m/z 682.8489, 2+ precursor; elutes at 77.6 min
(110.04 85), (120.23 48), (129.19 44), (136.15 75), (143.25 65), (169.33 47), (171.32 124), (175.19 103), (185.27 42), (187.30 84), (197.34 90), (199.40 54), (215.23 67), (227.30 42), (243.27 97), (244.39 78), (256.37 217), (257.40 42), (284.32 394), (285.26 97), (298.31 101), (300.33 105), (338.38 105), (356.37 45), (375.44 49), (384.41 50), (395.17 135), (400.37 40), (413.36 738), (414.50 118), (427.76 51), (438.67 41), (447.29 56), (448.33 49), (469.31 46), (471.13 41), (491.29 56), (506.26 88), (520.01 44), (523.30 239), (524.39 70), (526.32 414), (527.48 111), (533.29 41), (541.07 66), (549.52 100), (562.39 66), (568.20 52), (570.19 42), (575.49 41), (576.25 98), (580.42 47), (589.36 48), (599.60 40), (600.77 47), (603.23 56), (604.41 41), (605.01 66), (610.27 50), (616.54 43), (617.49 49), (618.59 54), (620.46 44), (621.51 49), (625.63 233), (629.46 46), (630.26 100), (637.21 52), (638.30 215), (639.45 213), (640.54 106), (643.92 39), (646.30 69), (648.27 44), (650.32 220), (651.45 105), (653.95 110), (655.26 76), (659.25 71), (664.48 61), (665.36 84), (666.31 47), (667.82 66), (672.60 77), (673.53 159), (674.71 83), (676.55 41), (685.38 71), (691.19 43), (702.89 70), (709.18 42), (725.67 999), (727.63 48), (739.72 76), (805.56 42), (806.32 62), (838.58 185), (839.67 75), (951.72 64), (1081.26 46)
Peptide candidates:
- [Carbamyl]-AGLELLSDQGYR (75%)
- none of these (25%)
Peak assignments: 175.19 -> y1 | 338.38 -> y2 | 395.17 -> y3 | 523.30 -> y4 | 638.30 -> y5 | 725.67 -> y6 | 838.58 -> y7 | 951.72 -> y8 | 727.63 -> b7 | 620.46 -> y5-H2O | 621.51 -> y5-NH3 | 136.15 -> imm. Y | 524.39 -> y4 iso1 | 839.67 -> y7 iso1

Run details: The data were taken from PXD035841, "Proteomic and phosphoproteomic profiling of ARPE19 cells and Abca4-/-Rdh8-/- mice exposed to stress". The study's record names Homo sapiens and Mus musculus. Recorded for this sample: genotype: Abca4-/-Rdh8-/- double knockout; material: retina. Protease used: trypsin. Spectra were acquired by HCD fragmentation; the instrument was Orbitrap Fusion Lumos. Fragments were measured at unit resolution, so match them within 0.5 m/z.